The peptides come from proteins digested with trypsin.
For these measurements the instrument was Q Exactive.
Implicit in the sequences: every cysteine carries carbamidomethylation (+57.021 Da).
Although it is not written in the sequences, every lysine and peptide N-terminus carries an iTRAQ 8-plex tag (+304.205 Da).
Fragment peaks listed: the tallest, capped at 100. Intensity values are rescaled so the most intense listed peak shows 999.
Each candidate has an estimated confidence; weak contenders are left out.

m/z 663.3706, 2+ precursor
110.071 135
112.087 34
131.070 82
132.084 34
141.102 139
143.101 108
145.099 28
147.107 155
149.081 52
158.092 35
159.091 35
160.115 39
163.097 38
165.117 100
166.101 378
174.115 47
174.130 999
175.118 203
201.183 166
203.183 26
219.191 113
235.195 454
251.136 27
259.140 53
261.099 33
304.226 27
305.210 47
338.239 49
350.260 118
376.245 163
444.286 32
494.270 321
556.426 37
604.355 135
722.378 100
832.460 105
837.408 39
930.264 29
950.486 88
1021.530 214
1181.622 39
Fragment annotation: {"112.087": "imm. R-NH3", "158.092": "y1-NH3", "175.118": "y1", "259.140": "y2-NH3", "305.210": "intact tag", "376.245": "b1", "494.270": "y4", "604.355": "b3", "722.378": "y6", "832.460": "b5", "837.408": "y7", "950.486": "y8"}
Possible peptides:
#1 ALDIDFATR, 98%
Monoisotopic mass: 1324.7294 Da | Measured neutral mass: 1324.727 Da